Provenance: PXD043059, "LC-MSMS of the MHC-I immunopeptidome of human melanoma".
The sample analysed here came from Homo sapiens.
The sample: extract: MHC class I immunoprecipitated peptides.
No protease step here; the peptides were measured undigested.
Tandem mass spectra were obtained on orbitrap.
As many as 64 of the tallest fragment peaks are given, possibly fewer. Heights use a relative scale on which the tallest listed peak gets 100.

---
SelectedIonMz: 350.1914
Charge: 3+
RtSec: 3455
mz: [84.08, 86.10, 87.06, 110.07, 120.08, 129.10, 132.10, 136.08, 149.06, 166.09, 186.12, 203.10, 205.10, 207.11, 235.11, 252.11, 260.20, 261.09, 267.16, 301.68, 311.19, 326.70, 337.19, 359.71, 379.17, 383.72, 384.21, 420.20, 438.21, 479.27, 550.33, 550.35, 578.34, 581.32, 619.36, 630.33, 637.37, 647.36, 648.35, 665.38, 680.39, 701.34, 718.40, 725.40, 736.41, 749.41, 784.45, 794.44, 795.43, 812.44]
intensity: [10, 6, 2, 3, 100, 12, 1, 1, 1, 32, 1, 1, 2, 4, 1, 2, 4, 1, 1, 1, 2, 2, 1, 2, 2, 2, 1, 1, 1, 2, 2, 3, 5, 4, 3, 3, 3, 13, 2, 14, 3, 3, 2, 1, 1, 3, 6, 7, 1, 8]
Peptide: KVHNVSFAF, 0.99
Modifications: none | Formula: C50H73N13O12 | Calculated monoisotopic mass: 1047.5502 Da | Explained intensity: 72% | Backbone bonds with an ion: 5 of 8 | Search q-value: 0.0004 | Source protein: Beta-parvin (PARVB, Q9HBI1) | Taxon: Homo sapiens | Measured neutral mass: 1047.552 Da
Ion assignments:
166.09 y1
479.27 b4
578.34 b5
665.38 b6
812.44 b7
647.36 b6-H2O
648.35 b6-NH3
794.44 b7-H2O
784.45 a7
207.11 SF-CO internal
235.11 SF internal
252.11 HN internal
438.21 HNVS internal
84.08 immonium K-NH3
87.06 immonium N
110.07 immonium H
120.08 immonium F